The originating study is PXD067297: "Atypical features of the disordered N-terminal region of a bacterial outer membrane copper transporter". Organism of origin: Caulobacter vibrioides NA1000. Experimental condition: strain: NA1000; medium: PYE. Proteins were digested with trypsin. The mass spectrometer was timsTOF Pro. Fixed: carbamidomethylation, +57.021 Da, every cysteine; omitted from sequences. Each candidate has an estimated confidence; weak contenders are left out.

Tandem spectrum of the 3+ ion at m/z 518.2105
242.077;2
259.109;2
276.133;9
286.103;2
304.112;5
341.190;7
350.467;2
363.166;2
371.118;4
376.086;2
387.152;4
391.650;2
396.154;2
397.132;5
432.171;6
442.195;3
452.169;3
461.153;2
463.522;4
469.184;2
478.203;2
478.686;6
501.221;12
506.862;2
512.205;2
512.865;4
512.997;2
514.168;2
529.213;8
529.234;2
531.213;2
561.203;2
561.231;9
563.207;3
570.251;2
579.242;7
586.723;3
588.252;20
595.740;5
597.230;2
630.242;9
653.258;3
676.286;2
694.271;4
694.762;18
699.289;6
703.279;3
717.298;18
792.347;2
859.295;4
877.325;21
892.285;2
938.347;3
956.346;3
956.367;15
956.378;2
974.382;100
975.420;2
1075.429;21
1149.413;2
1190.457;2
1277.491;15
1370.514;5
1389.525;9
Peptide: FQSDTPCESCHGK - 99%
Calculated mass: 1551.6082 Da | Error: +0.9 ppm | Protein's organism: Caulobacter vibrioides | Residues whose order the peaks leave open: H11-K13
Peak assignments:
341.190: y3 +HGK
501.221: y4 +C
588.252: y5 +S
717.298: y6 +E
877.325: y7 +C
974.382: y8 +P
1075.429: y9 +T
1190.457: y10 +D
595.740: y10++
1277.491: y11 +S
703.279: y12++ +Q
469.184: y12+++
276.133: b2 +FQ
363.166: b3 +S
478.203: b4 +D
579.242: b5 +T
676.286: b6 +P
570.251: y5-H2O
699.289: y6-H2O
956.367: y8-H2O
478.686: y8-H2O++
529.213: y9-H2O++
586.723: y10-H2O++
630.242: y11-H2O++
694.271: y12-H2O++
259.109: b2-NH3
561.231: b5-H2O
694.762: b12-H2O++
512.205: parent-H2O+++
286.103: int. SDT-H2O
304.112: int. SDT
432.171: int. QSDT
514.168: int. ESCH